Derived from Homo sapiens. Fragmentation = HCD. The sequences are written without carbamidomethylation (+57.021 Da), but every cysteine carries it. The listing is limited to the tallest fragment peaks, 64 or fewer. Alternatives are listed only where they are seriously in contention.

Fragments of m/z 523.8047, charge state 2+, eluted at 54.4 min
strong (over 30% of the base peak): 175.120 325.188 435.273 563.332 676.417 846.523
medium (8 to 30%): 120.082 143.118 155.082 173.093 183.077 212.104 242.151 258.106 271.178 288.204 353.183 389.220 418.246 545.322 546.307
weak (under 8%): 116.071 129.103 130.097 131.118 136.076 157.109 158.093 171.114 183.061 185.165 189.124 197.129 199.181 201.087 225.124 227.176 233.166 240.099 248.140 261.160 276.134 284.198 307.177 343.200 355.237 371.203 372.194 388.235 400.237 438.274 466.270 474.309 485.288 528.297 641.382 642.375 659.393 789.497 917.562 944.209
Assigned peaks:
175.120	y1
288.204	y2
435.273	y3
563.332	y4
676.417	y5
789.497	y6
846.523	y7
917.562	y8
201.087	b2
258.106	b3
157.109	y1-H2O
158.093	y1-NH3
271.178	y2-NH3
418.246	y3-NH3
545.322	y4-H2O
546.307	y4-NH3
659.393	y5-NH3
183.077	b2-H2O
240.099	b3-H2O
353.183	b4-H2O
466.270	b5-H2O
173.093	a2
143.118	int. GL-CO
171.114	int. GL
199.181	int. LL-CO
227.176	int. LL
233.166	int. FL-CO
242.151	int. LQ
248.140	int. QF-CO
261.160	int. FL
276.134	int. QF
284.198	int. GLL
355.237	int. LLQ
389.220	int. LQF
120.082	Imm-F
Putative IDs: {"EAGLLQFLR": 0.99}
Molecular formula: C48H79N13O13
Monoisotopic mass: 1045.5920 Da
Error: +2.7 ppm
Observed mass: 1045.595 Da
Order not fixed by the main ion series: none